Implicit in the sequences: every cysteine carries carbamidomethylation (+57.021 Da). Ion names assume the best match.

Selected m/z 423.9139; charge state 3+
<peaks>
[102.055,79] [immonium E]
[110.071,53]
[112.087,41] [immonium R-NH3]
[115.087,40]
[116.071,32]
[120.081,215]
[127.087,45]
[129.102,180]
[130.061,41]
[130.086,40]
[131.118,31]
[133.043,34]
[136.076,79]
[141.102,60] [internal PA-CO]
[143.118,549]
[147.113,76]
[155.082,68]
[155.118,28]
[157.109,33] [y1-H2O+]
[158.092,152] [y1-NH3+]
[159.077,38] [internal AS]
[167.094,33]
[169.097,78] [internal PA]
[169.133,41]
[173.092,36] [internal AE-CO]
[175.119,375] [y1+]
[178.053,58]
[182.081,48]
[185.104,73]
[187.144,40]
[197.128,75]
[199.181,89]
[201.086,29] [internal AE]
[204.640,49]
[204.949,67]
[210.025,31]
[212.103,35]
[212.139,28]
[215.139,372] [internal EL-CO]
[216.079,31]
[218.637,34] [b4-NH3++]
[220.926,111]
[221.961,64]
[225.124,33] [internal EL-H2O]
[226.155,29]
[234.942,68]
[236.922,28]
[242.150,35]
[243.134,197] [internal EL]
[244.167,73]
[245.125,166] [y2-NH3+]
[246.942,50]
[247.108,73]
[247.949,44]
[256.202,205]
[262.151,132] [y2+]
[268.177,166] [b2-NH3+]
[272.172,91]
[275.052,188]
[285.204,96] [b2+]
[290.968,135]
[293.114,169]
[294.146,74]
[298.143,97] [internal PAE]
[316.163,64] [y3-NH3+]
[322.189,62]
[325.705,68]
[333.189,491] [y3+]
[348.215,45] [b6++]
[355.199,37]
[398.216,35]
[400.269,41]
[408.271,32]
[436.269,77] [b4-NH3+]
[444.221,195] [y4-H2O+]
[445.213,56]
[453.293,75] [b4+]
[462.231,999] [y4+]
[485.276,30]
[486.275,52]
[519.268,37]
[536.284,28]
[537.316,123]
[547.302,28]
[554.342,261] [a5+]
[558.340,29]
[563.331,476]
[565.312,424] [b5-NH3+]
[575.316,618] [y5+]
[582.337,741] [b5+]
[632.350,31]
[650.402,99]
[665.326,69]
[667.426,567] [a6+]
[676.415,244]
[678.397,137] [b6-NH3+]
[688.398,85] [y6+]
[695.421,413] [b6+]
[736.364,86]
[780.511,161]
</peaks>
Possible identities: {"KRPAELLEASR": "99%"}
Mods: none; Molecular formula: C54H96N18O17; Error: -0.2 ppm; Matched intensity: 58%; Cleavages seen: 8 of 10; From protein: Ribosomal oxygenase 1 (Riox1, Q9JJF3); Taxon: Mus musculus

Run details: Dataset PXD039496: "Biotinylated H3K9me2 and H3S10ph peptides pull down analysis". Species sampled: Mus musculus. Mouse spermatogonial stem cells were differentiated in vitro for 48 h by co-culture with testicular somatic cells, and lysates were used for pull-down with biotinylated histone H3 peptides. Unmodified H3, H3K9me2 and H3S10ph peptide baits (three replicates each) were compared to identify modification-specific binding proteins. The sample: strain: EGFP-SSC cell line; material: spermatogonial stem cell lysate; treatment: H3S10ph peptide bait; time: 48 h differentiation co-culture; extract: biotin-streptavidin peptide pull-down, on-bead digest. Protein cleavage by trypsin. What were the spectra measured on? Orbitrap Fusion Lumos. These are deconvoluted peaks, so an ion of higher charge, the precursor included, can appear at its 1+ m/z.